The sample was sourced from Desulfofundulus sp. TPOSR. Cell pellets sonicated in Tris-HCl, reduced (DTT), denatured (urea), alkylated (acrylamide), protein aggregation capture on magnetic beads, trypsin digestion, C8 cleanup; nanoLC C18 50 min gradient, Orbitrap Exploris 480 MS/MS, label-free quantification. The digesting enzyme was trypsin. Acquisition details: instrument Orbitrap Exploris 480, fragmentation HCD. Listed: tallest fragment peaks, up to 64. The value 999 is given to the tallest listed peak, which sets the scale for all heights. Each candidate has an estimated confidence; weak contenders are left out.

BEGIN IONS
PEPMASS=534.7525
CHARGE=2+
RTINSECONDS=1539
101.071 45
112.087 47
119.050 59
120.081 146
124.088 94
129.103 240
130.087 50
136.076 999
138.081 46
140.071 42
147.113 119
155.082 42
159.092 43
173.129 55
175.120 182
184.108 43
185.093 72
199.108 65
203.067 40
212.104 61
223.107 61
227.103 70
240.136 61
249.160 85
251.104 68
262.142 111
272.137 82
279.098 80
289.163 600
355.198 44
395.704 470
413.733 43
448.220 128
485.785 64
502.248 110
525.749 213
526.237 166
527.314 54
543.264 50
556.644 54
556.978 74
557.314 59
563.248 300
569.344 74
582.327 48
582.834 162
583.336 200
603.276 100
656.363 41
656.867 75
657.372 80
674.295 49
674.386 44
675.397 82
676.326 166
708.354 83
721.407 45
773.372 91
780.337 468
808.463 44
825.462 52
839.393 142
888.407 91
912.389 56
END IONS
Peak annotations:
- 101.07: a_1
- 129.10: y_1-H2O
- 130.09: y_1-NH3
- 136.08: imm Y
- 147.11: y_1
- 159.09: imm W
- 212.10: b_2-H2O
- 262.14: y_2
- 448.22: y_3
- 525.75: precursor-H2O^2
- 526.24: precursor-NH3^2
- 563.25: y_4
- 603.28: b_5-H2O
- 676.33: y_5
- 839.39: y_6
Proposed peptides:
- QTYIDWDK - 0.90
Modified residues: none; Elemental formula: C49H69N11O16; Bonds covered: 6 of 7; Order not shown by the fragments: Q1-T2